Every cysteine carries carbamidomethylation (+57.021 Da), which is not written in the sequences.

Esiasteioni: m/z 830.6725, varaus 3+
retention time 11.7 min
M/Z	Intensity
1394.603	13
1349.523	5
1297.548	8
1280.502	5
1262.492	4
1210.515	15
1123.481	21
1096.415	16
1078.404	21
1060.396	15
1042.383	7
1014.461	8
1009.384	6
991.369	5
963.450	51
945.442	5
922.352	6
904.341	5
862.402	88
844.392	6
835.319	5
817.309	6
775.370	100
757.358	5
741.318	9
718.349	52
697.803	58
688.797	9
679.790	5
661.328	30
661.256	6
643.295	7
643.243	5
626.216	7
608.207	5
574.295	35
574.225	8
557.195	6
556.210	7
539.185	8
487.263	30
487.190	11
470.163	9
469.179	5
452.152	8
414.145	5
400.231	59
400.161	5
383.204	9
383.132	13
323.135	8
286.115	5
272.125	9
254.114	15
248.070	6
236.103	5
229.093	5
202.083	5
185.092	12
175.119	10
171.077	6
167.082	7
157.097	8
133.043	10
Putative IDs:
#1 GGGGGNSSSSSSSSPSSCTSGGSSSPGAR	near certain, 99%
Explained intensity: 90%; Source protein: Aspartyl/asparaginyl beta-hydroxylase (ASPH, A0A8D0UPP9); Protein positions: 10-38
Interpreted peaks:
mz,ion
133.043,imm(C(cam))
157.097,int. SP-CO
167.082,int. SP-H2O
175.119,y1
185.092,int. SP
202.083,int. NS
229.093,b4
248.070,int. SC
254.114,int. SSP-H2O
272.125,int. SSP
286.115,b5
383.132,b6-NH3
383.204,y4-NH3
400.161,b6
400.231,y4
469.179,b7-H2O
470.163,b7-NH3
487.190,b7
487.263,y5
556.210,b8-H2O
557.195,b8-NH3
574.225,b8
574.295,y6
643.243,b9-H2O
661.256,b9
661.328,y7
688.797,y15-H2O 2+
697.803,y15 2+
718.349,y8
741.318,y16 2+
757.358,y9-H2O
775.370,y9
817.309,b11-H2O
835.319,b11
844.392,y10-H2O
862.402,y10
904.341,b12-H2O
922.352,b12
945.442,y11-H2O
963.450,y11
991.369,b13-H2O
1009.384,b13
1078.404,b14-H2O
1096.415,b14
1123.481,y12
1210.515,y13
1262.492,b16-H2O
1280.502,b16
1297.548,y14
1349.523,b17-H2O
1394.603,y15

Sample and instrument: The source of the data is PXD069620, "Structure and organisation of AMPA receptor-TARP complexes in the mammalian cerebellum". The origin of the sample is Sus scrofa domesticus. Synaptosomes were solubilised in digitonin or LMNG, with optional anti-GluA2 pre-depletion, then GluA4 complexes were purified by nanobody. Eluates were reduced, alkylated and trypsin-digested, then desalted on stage tips. Nano-LC C18 Q Exactive Plus DDA top15; MaxQuant LFQ/iBAQ. Recorded for this sample: material: cerebellar synaptosome AMPA receptor complexes; treatment: GluA4 nanobody (Nb74) pull-down. The proteins were cleaved with trypsin. Spectra were acquired by HCD fragmentation; the instrument was Q Exactive Plus.